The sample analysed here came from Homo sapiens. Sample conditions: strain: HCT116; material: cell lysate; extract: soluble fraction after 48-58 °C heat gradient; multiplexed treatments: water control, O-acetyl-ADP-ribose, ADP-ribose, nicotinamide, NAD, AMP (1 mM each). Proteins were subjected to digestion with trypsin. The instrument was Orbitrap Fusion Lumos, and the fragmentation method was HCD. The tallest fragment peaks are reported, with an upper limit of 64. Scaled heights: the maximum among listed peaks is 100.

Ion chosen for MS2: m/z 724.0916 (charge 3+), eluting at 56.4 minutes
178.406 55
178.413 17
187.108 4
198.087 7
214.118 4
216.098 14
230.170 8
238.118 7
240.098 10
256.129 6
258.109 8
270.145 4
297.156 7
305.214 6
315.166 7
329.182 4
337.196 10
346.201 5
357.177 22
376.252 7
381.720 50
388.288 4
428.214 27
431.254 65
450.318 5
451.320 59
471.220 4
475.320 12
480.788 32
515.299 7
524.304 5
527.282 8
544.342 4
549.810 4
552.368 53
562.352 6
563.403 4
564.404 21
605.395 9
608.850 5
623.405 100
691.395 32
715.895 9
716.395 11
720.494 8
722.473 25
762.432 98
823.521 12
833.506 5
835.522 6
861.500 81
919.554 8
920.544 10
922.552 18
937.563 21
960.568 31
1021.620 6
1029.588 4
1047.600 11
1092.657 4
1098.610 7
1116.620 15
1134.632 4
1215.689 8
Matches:
1) [+304.2071]-AVSEAVVSSVNTVATK[+304.2071] (secure, 99%)
Share of listed intensity explained: 59% | Bond coverage: 15 of 15 | Protein: Gamma-synuclein (SNCG, O76070) | Location: 65-80 | Species: Homo sapiens | Residues the ladder does not order: none
Explained peaks: y3 (623.405) | b5 (762.432) | b6 (861.500) | y1 (451.320) | y2 (552.368) | b4 (691.395) | b7 (960.568) | y4 (722.473) | y6 (937.563) | b9-H2O (1116.620) | NT internal (216.098) | y5 (823.521) | b2 (475.320) | b8 (1047.600) | y6-NH3 (920.544) | y3-H2O (605.395) | b10-H2O (1215.689) | y6-H2O (919.554) | VNT-H2O internal (297.156) | NT-H2O internal (198.087) | b1 (376.252) | VNT internal (315.166) | b3 (562.352) | tag ion (305.214) | a6 (833.506) | b3-H2O (544.342) | b8-H2O (1029.588) | VS internal (187.108) | b9 (1134.632) | VN internal (214.118)